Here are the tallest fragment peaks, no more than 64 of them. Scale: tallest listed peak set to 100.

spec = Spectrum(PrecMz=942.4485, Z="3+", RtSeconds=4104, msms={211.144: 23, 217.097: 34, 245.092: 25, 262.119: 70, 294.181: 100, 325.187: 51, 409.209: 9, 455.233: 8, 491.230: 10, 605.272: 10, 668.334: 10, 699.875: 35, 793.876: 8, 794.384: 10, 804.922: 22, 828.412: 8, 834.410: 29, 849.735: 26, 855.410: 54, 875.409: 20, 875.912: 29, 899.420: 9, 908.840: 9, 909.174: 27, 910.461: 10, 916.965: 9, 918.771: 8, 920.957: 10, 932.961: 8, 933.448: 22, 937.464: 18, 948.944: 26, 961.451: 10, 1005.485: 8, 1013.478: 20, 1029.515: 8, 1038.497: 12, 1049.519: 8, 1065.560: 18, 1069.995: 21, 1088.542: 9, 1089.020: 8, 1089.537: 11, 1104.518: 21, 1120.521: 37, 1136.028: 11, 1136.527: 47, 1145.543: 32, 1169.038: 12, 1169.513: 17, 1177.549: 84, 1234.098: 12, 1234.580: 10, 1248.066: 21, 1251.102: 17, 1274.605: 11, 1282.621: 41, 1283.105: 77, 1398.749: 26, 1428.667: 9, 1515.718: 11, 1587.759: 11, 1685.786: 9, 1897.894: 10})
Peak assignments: 294.18 -> y2 +FK | 409.21 -> y3 +D | 1065.56 -> y9 | 1428.67 -> y12 +SM(+15.99)E | 1515.72 -> y13 +S | 793.88 -> y14 2+ +A | 875.41 -> y15 2+ +Y | 948.94 -> y16 2+ +F | 1070.00 -> y18 2+ +NQ | 1120.52 -> y19 2+ +T | 1177.55 -> y20 2+ +N | 1234.10 -> y21 2+ +L | 1282.62 -> y22 2+ +P | 855.41 -> y22 3+ | 262.12 -> b2 +FN | 1145.54 -> y20-CH4SO 2+ | 1169.04 -> y20-NH3 2+ | 245.09 -> b2-NH3 | 455.23 -> b4-NH3 | 1136.03 -> b20-H2O 2+ | 1136.53 -> b20-NH3 2+ | 211.14 -> internal PL | 325.19 -> internal NPL | 668.33 -> internal PLNTNQ | 794.38 -> y14 2+ iso1 | 875.91 -> y15 2+ iso1
Sequence: FNPLNTNQFYASSM(+15.99)EGTTRLQDFK (confident)
Precursor error: +3.9 ppm
Matched intensity: 55%

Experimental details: Origin (species): Homo sapiens. Cleavage enzyme: trypsin. Fragmentation by HCD.